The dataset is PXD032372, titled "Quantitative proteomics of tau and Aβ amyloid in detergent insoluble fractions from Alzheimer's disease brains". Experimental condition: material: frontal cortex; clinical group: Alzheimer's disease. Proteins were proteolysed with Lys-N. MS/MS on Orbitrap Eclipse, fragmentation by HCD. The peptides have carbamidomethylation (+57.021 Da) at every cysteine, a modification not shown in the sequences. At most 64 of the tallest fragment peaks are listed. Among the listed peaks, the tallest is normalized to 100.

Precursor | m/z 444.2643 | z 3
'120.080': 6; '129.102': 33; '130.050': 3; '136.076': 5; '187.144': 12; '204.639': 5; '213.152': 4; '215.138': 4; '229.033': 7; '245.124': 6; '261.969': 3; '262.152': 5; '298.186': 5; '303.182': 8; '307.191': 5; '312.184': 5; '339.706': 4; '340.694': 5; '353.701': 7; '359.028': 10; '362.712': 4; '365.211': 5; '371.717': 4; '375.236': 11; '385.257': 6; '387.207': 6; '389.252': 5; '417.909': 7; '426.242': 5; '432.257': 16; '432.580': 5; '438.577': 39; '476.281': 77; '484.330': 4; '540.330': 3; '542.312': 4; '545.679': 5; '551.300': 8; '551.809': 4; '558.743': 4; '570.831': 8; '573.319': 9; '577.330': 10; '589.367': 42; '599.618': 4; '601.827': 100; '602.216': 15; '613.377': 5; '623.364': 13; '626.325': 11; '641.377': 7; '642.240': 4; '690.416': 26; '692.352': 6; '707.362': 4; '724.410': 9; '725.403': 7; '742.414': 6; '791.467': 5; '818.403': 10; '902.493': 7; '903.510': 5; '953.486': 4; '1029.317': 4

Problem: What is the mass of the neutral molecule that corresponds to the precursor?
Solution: Take the m/z, subtract 1.00728, multiply what remains by 3, and you get 1329.771 Da.

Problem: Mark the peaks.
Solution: y(2) at 262.152, y(3) at 375.236, y(4) at 476.281, y(5) at 589.367, y(6) at 690.416, y(7) at 791.467, b(5) at 540.330, b(6) at 641.377, b(7) at 742.414, b(7)(2+) at 371.717, b(11)(2+) at 613.377, y(2)-17 at 245.124, b(6)-18 at 623.364, b(6)-18(2+) at 312.184, b(7)-18 at 724.410, b(7)-17 at 725.403, b(7)-18(2+) at 362.712

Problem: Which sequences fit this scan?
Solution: KRAPSTTLTLRS 0.99

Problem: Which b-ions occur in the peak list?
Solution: b5, b6, b7 and b11.

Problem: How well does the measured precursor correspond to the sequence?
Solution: The m/z should be 444.2649 in theory, so the error is -1.3 ppm.